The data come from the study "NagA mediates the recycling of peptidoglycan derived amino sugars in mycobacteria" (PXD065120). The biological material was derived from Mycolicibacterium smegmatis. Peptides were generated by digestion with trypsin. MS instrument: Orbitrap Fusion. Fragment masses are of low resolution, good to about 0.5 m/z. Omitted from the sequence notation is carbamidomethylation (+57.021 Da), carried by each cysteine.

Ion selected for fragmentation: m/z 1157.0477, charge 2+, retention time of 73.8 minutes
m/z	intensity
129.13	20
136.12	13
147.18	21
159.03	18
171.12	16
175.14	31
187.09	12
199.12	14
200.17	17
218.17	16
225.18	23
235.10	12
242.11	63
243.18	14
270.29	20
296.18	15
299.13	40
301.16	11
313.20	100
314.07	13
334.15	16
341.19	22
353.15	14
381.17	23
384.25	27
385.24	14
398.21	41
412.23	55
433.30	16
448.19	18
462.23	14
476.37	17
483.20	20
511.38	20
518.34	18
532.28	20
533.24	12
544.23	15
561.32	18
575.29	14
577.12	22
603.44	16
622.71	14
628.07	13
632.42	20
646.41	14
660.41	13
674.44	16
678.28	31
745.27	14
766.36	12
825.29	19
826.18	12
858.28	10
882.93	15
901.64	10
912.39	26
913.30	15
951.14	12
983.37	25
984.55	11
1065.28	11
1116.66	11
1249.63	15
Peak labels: [(147.18, "y1 +K"), (218.17, "y2 +A"), (448.19, "y4 +DD"), (577.12, "y5 +E"), (678.28, "y6 +T"), (825.29, "y7 +F"), (912.39, "y8 +S"), (983.37, "y9 +A"), (242.11, "b2 +IQ"), (313.20, "b3 +A"), (412.23, "b4 +V"), (511.38, "b5 +V"), (674.44, "b6 +Y"), (901.64, "b9 +VAG"), (129.13, "y1-H2O"), (200.17, "y2-H2O"), (225.18, "b2-NH3"), (296.18, "b3-NH3"), (384.25, "a4"), (646.41, "a6"), (136.12, "imm Y"), (826.18, "y7 M+1"), (913.30, "y8 M+1"), (984.55, "y9 M+1")]
Peptide candidates: {"IQAVVYVAGAENDASFTEDDAK": "99%"}
Precursor mass error: +0.0 ppm | Share of listed intensity explained: 48% | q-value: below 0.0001 | Taxon: Mycolicibacterium smegmatis | Observed mass: 2312.081 Da